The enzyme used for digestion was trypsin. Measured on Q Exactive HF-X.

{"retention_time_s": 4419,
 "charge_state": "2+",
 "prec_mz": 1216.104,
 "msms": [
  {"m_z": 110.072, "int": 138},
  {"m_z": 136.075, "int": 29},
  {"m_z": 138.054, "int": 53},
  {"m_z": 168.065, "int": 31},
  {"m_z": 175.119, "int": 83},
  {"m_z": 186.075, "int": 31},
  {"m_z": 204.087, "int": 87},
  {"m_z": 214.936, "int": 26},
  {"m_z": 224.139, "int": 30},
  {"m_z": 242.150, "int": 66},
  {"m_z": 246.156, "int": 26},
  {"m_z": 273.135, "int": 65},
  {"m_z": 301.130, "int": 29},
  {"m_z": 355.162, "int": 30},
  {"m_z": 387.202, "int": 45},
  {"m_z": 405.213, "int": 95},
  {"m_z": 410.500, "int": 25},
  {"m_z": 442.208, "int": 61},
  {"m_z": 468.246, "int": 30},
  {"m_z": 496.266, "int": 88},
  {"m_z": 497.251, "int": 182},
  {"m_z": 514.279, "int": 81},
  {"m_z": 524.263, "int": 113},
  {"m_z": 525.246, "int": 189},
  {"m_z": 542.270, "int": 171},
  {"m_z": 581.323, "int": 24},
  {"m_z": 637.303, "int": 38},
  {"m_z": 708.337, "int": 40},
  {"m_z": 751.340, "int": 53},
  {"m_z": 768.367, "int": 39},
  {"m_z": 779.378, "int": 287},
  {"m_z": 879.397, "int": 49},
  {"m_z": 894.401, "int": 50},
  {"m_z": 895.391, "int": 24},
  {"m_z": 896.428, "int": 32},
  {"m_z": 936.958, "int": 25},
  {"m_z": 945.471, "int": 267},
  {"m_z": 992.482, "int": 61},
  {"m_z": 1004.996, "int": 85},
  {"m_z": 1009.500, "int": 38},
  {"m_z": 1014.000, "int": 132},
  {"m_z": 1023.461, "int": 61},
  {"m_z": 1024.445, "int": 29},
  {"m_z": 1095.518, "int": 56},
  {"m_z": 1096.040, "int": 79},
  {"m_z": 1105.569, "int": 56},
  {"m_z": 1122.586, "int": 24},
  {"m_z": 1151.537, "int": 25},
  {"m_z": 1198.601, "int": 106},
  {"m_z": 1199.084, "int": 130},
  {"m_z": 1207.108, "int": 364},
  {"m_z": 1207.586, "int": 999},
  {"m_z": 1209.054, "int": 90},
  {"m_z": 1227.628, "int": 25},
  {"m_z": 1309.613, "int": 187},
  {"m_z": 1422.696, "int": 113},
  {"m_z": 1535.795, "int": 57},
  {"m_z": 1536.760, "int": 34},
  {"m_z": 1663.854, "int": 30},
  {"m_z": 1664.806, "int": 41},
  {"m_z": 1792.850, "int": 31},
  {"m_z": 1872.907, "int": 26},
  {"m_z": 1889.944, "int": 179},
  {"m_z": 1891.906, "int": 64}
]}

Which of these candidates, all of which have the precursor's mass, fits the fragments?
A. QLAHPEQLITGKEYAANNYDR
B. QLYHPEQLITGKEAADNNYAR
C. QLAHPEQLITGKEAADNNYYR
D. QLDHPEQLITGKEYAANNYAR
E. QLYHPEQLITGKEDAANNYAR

Answer E: QLYHPEQLITGKEDAANNYAR.

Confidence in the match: 0.99
Interpreted peaks: 110.072 imm(H), 136.075 imm(Y), 175.119 y1, 224.139 b2-H2O, 242.150 b2, 246.156 y2, 273.135 internal YH-CO, 301.130 internal YH, 355.162 internal PEQ, 387.202 b3-H2O, 405.213 b3, 468.246 internal PEQL, 514.279 a4, 524.263 b4-H2O, 525.246 b4-NH3, 542.270 b4, 637.303 y5, 708.337 y6, 751.340 b6-NH3, 768.367 b6, 779.378 y7, 879.397 b7-NH3, 894.401 y8, 896.428 b7, 936.958 y17-NH3++, 945.471 y17++, 992.482 b8-NH3, 1004.996 y18-H2O++, 1009.500 b8, 1014.000 y18++, 1023.461 y9, 1095.518 y19++, 1105.569 b9-NH3, 1122.586 b9, 1151.537 y10, 1207.108 precursor-H2O++, 1207.586 precursor-NH3++, 1309.613 y12, 1422.696 y13, 1535.795 y14, 1663.854 y15, 1792.850 y16, 1872.907 y17-NH3, 1889.944 y17, 1891.906 b17-NH3